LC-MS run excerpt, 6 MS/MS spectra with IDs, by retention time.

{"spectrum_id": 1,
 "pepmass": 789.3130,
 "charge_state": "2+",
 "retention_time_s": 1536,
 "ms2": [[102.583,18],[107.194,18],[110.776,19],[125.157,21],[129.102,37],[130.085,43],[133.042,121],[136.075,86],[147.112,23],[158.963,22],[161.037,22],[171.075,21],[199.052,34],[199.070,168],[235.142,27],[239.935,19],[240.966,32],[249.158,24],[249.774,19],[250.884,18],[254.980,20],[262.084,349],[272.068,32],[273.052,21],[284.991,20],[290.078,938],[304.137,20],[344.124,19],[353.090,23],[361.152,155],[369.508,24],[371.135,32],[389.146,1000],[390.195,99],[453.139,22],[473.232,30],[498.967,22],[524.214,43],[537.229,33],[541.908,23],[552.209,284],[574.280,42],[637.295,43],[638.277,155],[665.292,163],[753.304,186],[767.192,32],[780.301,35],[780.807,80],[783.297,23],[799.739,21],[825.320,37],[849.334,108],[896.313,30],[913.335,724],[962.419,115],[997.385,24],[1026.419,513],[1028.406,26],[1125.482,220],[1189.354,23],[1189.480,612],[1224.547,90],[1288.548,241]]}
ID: C[Carbamidomethyl]EVYLC[Carbamidomethyl]DTM[Oxidation]NEK
Confidence in the match: firm, 99%
Modifications: carbamidomethylation on C1, carbamidomethylation on C6 and oxidation on M9
Precursor error: -5.9 ppm
Explained intensity: 88%
Backbone bonds with an ion: 9 of 11
Source protein: Uromodulin (UMOD, P07911)
Labelled peaks:
129.10  y1-18
130.09  y1-17
133.04  a1
136.08  Imm-Y
147.11  y1
262.08  a2
272.07  b2-18
290.08  b2
361.15  a3
371.14  b3-18
389.15  b3
390.20  y3
473.23  y4-64
524.21  a4
537.23  y4
552.21  b4
574.28  y5-64
637.30  a5
638.28  y5
665.29  b5
753.30  y6
780.30  parent-18^2
825.32  b6
849.33  y7-64
896.31  y7-17
913.34  y7
962.42  y8-64
1026.42  y8
1125.48  y9-64
1189.48  y9
1224.55  y10-64
1288.55  y10

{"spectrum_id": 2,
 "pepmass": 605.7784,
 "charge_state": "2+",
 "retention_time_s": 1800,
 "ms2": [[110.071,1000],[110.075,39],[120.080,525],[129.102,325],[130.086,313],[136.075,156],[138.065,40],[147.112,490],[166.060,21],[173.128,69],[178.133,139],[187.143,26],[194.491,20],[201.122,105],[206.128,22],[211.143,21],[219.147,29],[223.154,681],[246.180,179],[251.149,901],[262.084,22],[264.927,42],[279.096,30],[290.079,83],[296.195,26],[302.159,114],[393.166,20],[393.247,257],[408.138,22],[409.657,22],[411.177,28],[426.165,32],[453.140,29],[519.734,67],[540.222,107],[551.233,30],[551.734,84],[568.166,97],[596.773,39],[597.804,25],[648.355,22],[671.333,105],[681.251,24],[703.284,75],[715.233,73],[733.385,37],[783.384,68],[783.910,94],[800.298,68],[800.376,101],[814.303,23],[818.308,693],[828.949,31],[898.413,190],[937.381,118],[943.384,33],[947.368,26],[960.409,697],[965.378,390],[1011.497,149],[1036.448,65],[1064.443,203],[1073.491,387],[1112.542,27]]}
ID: HLC[Carbamidomethyl]EYDFVK
Confidence in the match: firm, 99%
Modifications: carbamidomethylation on C3
Precursor error: -5.4 ppm
Explained intensity: 83%
Backbone bonds with an ion: 8 of 8
Source protein: Mannan-binding lectin serine protease 2 (MASP2, O00187)
Labelled peaks:
110.07  Imm-H
120.08  Imm-F
129.10  y1-18
130.09  y1-17
136.08  Imm-Y
147.11  y1
223.15  a2
246.18  y2
251.15  b2
262.08  int C[Carbamidomethyl]E-28
279.10  int YD
290.08  int C[Carbamidomethyl]E
393.17  b3-18
393.25  y3
408.14  int EYD
409.66  b6^2
411.18  b3
426.17  int YDF
453.14  int C[Carbamidomethyl]EY
540.22  b4
568.17  int C[Carbamidomethyl]EYD
596.77  parent-18^2
671.33  y5
703.28  b5
800.30  b6-18
800.38  y6
818.31  b6
937.38  a7
943.38  y7-17
947.37  b7-18
960.41  y7
965.38  b7
1036.45  a8
1064.44  b8
1073.49  y8

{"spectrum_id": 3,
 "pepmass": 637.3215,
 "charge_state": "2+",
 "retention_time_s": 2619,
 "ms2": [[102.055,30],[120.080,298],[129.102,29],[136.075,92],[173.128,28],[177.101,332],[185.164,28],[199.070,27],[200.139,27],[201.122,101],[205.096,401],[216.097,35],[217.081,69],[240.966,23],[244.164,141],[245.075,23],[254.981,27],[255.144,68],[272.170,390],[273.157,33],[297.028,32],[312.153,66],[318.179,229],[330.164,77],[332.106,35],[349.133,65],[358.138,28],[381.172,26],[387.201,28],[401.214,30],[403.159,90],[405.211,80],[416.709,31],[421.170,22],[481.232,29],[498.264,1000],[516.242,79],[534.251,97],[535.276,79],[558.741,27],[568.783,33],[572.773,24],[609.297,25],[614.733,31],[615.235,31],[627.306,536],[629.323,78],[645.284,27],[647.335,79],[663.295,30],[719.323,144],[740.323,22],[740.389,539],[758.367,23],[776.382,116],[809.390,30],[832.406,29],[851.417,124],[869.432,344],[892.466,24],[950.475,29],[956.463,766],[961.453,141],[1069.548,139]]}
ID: GFLSELEPEPR
Confidence in the match: firm, 99%
Modifications: none
Precursor error: -5.2 ppm
Explained intensity: 82%
Backbone bonds with an ion: 8 of 10
Source protein: Adipocyte enhancer-binding protein 1 (AEBP1, Q8IUX7)
Labelled peaks:
102.06  Imm-E
120.08  Imm-F
173.13  int LS-28
177.10  a2
199.07  int SE-18
201.12  int LS
205.10  b2
217.08  int SE
255.14  y2-17
272.17  y2
312.15  int LSE-18
318.18  b3
330.16  int LSE
387.20  b4-18
401.21  y3
405.21  b4
481.23  y4-17
498.26  y4
516.24  b5-18
534.25  b5
535.28  y9^2
609.30  y5-18
627.31  y5
629.32  b6-18
647.34  b6
740.39  y6
758.37  b7-18
776.38  b7
851.42  y7-18
869.43  y7
956.46  y8
1069.55  y9

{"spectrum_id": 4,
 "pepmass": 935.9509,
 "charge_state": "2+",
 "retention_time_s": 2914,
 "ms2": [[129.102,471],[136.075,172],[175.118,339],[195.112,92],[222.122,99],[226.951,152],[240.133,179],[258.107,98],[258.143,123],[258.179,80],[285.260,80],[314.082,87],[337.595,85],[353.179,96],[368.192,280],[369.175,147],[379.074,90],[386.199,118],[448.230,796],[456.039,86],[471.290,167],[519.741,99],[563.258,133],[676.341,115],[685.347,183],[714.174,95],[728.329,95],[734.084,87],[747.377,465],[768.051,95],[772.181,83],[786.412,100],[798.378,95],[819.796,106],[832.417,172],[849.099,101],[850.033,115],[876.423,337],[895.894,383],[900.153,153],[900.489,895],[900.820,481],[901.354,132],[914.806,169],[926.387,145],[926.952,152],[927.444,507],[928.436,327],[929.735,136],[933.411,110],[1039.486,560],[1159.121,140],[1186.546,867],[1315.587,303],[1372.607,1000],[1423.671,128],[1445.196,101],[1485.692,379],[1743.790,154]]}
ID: KEQLGEFYEALDC[Carbamidomethyl]LR
Confidence in the match: firm, 99%
Modifications: carbamidomethylation on C13
Precursor error: -3.1 ppm
Explained intensity: 56%
Backbone bonds with an ion: 12 of 14
Source protein: Alpha-1-acid glycoprotein 1 (ORM1, P02763)
Labelled peaks:
136.08  Imm-Y
175.12  y1
240.13  b2-18
258.11  int EQ
258.14  b2
368.19  b3-18
369.18  b3-17
386.20  b3
448.23  y3
563.26  y4
676.34  y5
685.35  b6
747.38  y6
798.38  y13-18^2
832.42  b7
876.42  y7
926.95  parent-18^2
927.44  parent-17^2
1039.49  y8
1186.55  y9
1315.59  y10
1372.61  y11
1423.67  b12
1485.69  y12

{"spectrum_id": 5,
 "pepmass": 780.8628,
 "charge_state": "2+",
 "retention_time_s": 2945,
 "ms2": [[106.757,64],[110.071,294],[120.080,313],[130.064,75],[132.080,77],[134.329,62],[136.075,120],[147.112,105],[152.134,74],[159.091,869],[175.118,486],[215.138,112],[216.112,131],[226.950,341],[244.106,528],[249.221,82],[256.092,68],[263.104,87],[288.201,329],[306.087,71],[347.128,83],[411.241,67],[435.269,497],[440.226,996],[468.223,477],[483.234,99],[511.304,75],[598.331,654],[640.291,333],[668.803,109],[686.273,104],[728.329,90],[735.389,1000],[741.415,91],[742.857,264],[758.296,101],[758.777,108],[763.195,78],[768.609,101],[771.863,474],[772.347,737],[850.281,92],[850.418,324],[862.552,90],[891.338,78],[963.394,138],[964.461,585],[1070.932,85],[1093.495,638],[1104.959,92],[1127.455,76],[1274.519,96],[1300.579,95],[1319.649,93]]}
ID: [Gln->pyro-Glu]-QLGWENDHYFLR
Confidence in the match: firm, 99%
Modifications: cyclisation to pyroglutamate on the N-terminus
Precursor error: -3.0 ppm
Explained intensity: 75%
Backbone bonds with an ion: 10 of 11
Source protein: Biotinidase (BTD, P43251)
Labelled peaks:
110.07  Imm-H
120.08  Imm-F
136.08  Imm-Y
159.09  Imm-W
175.12  y1
216.11  int GW-28
244.11  int GW
288.20  y2
435.27  y3
440.23  a4
468.22  b4
598.33  y4
640.29  y9^2
668.80  y10^2
735.39  y5
771.86  parent-18^2
772.35  parent-17^2
850.42  y6
963.39  b8
964.46  y7
1093.50  y8

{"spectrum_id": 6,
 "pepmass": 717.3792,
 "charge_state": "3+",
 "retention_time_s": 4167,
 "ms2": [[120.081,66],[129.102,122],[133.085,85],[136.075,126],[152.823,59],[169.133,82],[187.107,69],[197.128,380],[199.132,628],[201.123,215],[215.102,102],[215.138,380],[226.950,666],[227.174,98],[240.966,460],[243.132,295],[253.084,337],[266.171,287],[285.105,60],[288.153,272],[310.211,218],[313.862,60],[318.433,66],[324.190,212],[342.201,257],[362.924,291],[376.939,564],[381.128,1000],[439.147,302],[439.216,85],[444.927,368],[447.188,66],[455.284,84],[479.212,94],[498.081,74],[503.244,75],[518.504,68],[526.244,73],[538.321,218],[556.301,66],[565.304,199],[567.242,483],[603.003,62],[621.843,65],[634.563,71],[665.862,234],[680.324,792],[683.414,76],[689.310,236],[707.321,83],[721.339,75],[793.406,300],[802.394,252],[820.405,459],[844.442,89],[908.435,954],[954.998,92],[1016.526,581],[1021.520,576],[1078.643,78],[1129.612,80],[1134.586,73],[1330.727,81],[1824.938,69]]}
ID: EIVDSYLPVILDIIKGEM[Oxidation]S
Confidence in the match: firm, 99%
Modifications: oxidation on M18
Precursor error: -3.3 ppm
Explained intensity: 58%
Backbone bonds with an ion: 12 of 18
Source protein: Prosaposin (PSAP, P07602)
Labelled peaks:
136.08  Imm-Y
169.13  int PV-28
187.11  int VD-28
197.13  int PV
215.10  int VD
215.14  a2
227.17  int IL
243.13  b2
253.08  y2
310.21  int LPV
324.19  b3-18
342.20  b3
439.15  y4
439.22  b4-18
455.28  int ILDI
479.21  int DSYL
503.24  y5-64
526.24  b5-18
538.32  int PVILD
567.24  y5
665.86  y12^2
680.32  y6
689.31  b6-18
707.32  b6
793.41  y7
802.39  b7-18
820.41  b7
844.44  y8-64
908.44  y8
1016.53  b9
1021.52  y9
1129.61  b10
1330.73  y12

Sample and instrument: The biological source of the sample is Homo sapiens. Trypsin digestion, strong anion exchange enrichment with 0.4/0.8/1.6 M NaCl elution, chondroitinase ABC partial depolymerization; LC-MS/MS with HCD on Q Exactive (some on Orbitrap Fusion); variable collision energy and sodium adducts. Recorded for this sample: material: urine. MS2 fragmentation method: HCD.